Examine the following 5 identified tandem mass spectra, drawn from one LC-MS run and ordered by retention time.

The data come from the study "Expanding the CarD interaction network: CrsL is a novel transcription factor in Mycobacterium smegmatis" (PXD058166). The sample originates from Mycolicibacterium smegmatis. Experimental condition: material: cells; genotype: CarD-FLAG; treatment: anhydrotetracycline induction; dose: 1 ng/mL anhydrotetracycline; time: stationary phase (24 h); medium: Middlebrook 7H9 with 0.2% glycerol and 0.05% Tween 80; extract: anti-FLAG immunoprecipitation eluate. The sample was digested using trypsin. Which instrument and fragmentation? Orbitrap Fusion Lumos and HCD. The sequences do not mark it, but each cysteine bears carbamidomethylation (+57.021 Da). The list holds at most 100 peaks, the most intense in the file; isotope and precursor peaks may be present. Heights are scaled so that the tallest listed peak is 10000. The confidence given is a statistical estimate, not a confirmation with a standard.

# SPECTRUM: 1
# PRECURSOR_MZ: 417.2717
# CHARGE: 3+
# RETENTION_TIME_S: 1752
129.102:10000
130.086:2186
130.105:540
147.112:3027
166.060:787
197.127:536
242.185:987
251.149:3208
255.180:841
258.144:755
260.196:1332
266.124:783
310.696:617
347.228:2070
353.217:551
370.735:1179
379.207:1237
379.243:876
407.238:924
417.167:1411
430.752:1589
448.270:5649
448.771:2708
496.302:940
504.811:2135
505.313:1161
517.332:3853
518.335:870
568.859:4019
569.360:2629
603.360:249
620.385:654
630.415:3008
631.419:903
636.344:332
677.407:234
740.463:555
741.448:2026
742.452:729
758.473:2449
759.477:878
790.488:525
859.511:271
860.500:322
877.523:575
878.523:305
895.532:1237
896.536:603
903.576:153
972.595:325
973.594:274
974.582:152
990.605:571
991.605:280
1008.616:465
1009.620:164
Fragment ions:
y1	147.112
y2	260.196
y3	347.228
y5	517.332
y6	630.415
y7	758.473
y8	895.532
y8^2	448.270
y9	1008.616
y9^2	504.811
y10^2	568.859
b2	242.185
b5	620.385
b5^2	310.696
b7	790.488
b8	903.576
b9	990.605
y1-18	129.102
y1-17	130.086
y7-18	740.463
y7-17	741.448
y7-18^2	370.735
y8-18	877.523
y9-17^2	496.302
b5-17	603.360
b9-18	972.595
LH internal	251.149
GLS internal	258.144
HQ internal	266.124
LHQ internal	379.207
KLH internal	379.243
y1-18 M+1	130.105
y8^2 M+1	448.771
y9^2 M+1	505.313
y5 M+1	518.335
y10^2 M+1	569.360
y6 M+1	631.419
y7-17 M+1	742.452
y7 M+1	759.477
y8-18 M+1	878.523
y8 M+1	896.536
b9-18 M+1	973.594
b9 M+1	991.605
y9 M+1	1009.620
Best match: IKLHQLGLSLK
Confidence: near certain, 99%
Modifications: none
Monoisotopic mass: 1248.7918 Da
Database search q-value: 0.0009
Protein: DNA-directed RNA polymerase subunit alpha (rpoA, A0QSL8)
Neutral mass: 1248.793 Da

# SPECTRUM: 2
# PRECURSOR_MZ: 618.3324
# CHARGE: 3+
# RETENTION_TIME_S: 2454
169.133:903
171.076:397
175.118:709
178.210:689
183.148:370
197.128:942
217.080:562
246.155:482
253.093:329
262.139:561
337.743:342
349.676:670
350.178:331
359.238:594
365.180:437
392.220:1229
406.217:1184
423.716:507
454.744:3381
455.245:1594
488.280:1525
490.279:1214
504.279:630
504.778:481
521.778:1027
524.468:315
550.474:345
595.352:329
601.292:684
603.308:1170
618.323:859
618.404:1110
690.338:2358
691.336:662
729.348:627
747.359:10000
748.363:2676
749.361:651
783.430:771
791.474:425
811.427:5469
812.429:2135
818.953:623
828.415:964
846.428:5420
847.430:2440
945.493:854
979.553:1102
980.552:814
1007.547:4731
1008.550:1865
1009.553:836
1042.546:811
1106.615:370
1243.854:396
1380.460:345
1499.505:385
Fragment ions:
y1	175.118
y2	246.155
y3	359.238
y4	488.280
y5	603.308
y6	690.338
y7	747.359
y8	846.428
y8^2	423.716
y9	945.493
y10	1042.546
y10^2	521.778
y15^2	818.953
b2	217.080
b5	601.292
b6^2	349.676
b7	811.427
b7^2	406.217
b8^2	454.744
b9	1007.547
b9^2	504.279
b10	1106.615
y7-18	729.348
y7-18^2	365.180
y8-18	828.415
a7	783.430
a9	979.553
parent^3	618.323
PV-28 internal	169.133
PV internal	197.128
b6^2 M+1	350.178
b8^2 M+1	455.245
b9^2 M+1	504.778
y6 M+1	691.336
y7 M+1	748.363
y7 M+2	749.361
b7 M+1	812.429
y8 M+1	847.430
a9 M+1	980.552
b9 M+1	1008.550
b9 M+2	1009.553
Best match: TDDLRPIPVVGSDELAR
Confidence: near certain, 99%
Modifications: none
Monoisotopic mass: 1851.9690 Da
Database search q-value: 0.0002
Protein: Signal transduction histidine-protein kinase/phosphatase MprB (mprB, A0R3I7)
Neutral mass: 1851.975 Da

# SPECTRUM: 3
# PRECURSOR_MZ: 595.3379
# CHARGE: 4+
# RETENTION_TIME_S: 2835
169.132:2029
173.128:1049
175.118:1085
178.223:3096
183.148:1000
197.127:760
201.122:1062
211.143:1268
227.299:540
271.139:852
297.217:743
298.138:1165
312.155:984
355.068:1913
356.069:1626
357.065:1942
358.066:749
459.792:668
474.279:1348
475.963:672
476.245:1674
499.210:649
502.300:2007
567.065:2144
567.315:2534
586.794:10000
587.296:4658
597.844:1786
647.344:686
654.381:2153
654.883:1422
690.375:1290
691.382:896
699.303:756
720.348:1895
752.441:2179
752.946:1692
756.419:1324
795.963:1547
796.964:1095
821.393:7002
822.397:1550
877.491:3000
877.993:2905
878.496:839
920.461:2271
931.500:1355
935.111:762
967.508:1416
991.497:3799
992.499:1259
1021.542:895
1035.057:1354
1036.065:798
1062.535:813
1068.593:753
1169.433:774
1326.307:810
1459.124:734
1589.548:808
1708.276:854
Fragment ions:
y1	175.118
y4	476.245
y8	967.508
y10^2	597.844
y11^2	654.381
y13^2	752.441
y14^2	795.963
y15^2	877.491
y18^2	1035.057
y18^3	690.375
y20^4	567.065
b2	211.143
a2	183.148
PVD internal	312.155
y20^4 M+1	567.315
y11^2 M+1	654.883
y13^2 M+1	752.946
y15^2 M+1	877.993
y15^2 M+2	878.496
Best match: IPVDSIYSPVLKVTYKVEATR
Confidence: near certain, 99%
Modifications: none
Monoisotopic mass: 2377.3257 Da
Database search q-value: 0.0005
Protein: DNA-directed RNA polymerase subunit alpha (rpoA, A0QSL8)
Neutral mass: 2377.322 Da
Likely interfering peptide: QAAVTMDWLR (2+), giving b3 271.139, y3 474.279, y5 720.348, y6 821.393, y7 920.461, y8 991.497, y9 1062.535

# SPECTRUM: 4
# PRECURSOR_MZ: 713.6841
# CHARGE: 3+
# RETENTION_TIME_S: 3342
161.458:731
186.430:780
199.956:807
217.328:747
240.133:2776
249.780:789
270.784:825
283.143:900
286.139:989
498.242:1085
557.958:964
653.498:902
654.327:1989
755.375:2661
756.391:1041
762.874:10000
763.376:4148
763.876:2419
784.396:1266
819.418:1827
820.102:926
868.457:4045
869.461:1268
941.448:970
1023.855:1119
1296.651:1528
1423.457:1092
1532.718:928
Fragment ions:
y4	498.242
y6	654.327
y7	755.375
y8	868.457
y12	1296.651
y14^2	762.874
y15^2	819.418
y17^2	941.448
b3-18	240.133
y14^2 M+1	763.376
y14^2 M+2	763.876
y8 M+1	869.461
Best match: GSIEDIPMEDAILTGVAHDR
Confidence: very likely, 90%
Modifications: none
Monoisotopic mass: 2138.0314 Da
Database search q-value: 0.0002
Protein: Aspartokinase (ask, I7GFK4)
Neutral mass: 2138.030 Da

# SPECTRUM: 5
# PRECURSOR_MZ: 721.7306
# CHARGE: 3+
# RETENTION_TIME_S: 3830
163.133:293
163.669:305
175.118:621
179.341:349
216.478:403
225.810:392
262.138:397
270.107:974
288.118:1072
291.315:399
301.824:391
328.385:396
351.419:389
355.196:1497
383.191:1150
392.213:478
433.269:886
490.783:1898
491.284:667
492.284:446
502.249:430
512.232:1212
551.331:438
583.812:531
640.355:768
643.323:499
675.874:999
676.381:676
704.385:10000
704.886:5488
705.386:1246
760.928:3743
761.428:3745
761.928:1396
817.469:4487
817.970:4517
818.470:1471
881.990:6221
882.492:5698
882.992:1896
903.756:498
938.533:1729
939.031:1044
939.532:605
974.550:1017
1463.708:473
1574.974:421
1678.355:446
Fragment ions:
y1	175.118
y8^2	433.269
y9^2	490.783
y11^2	583.812
y12^2	640.355
y13^2	675.874
y14^2	704.385
y15^2	760.928
y16^2	817.469
y17^2	881.990
y18^2	938.533
b3	288.118
b6	643.323
b3-18	270.107
b4-18	383.191
b5-18	512.232
y9^2 M+1	491.284
y13^2 M+1	676.381
y14^2 M+1	704.886
y14^2 M+2	705.386
y15^2 M+1	761.428
y15^2 M+2	761.928
y16^2 M+1	817.970
y16^2 M+2	818.470
y17^2 M+1	882.492
y17^2 M+2	882.992
y18^2 M+1	939.031
y18^2 M+2	939.532
Best match: ESAIELLGALADDRPAPGLVR
Confidence: near certain, 99%
Modifications: none
Monoisotopic mass: 2162.1695 Da
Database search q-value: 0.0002
Protein: Polyketide synthase (pks, Q3L885)
Neutral mass: 2162.170 Da